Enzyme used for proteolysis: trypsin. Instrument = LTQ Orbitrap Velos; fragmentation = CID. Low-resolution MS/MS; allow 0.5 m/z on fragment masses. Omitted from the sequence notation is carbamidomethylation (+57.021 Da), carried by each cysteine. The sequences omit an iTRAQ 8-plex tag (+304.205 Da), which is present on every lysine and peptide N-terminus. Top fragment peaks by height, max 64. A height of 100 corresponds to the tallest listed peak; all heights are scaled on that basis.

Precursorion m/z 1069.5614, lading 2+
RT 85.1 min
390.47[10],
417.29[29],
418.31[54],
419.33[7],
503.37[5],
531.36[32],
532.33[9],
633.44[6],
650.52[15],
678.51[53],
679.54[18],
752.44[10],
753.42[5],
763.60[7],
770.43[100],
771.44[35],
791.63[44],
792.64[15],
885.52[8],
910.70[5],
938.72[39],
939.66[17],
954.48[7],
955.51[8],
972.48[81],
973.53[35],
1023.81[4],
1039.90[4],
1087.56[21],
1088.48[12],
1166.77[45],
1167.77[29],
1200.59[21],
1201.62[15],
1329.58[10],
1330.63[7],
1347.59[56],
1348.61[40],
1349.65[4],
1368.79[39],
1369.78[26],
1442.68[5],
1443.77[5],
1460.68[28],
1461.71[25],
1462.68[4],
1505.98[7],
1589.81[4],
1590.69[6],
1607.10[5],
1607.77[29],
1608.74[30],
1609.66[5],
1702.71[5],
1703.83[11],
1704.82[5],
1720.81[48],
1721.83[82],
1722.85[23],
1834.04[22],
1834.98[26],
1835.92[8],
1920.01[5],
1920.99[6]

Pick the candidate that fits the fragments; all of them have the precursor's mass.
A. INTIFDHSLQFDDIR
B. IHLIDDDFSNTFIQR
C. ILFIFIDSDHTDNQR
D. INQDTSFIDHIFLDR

The answer is C. Matched b and y ions by option: 7 for A, 6 for B, 23 for C and 4 for D.

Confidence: near certain
Peak assignments: 417.29 = y3+ +NQR; 633.44 = y5+ +TD; 770.43 = y6+ +H; 885.52 = y7+ +D; 972.48 = y8+ +S; 1087.56 = y9+ +D; 1200.59 = y10+ +I; 1347.59 = y11+ +F; 1460.68 = y12+ +I; 1607.77 = y13+ +F; 1720.81 = y14+ +L; 418.31 = b1+ +I; 531.36 = b2+ +L; 678.51 = b3+ +F; 791.63 = b4+ +I; 938.72 = b5+ +F; 1166.77 = b7+ +ID; 1368.79 = b9+ +SD; 1505.98 = b10+ +H; 1607.10 = b11+ +T; 1721.83 = b12+ +D; 752.44 = y6-H2O+; 954.48 = y8-H2O+; 955.51 = y8-NH3+; 1329.58 = y11-H2O+; 1442.68 = y12-H2O+; 1589.81 = y13-H2O+; 1590.69 = y13-NH3+; 1702.71 = y14-H2O+; 390.47 = a1+; 503.37 = a2+; 650.52 = a3+; 763.60 = a4+; 910.70 = a5+; 1023.81 = a6+; 1703.83 = y14-NH3+ or b12-H2O+; 419.33 = b1+ iso1; 679.54 = b3+ iso1; 771.44 = y6+ iso1; 792.64 = b4+ iso1; 939.66 = b5+ iso1; 973.53 = y8+ iso1; 1088.48 = y9+ iso1; 1167.77 = b7+ iso1; 1201.62 = y10+ iso1; 1348.61 = y11+ iso1; 1369.78 = b9+ iso1; 1461.71 = y12+ iso1; 1608.74 = y13+ iso1; 1722.85 = b12+ iso1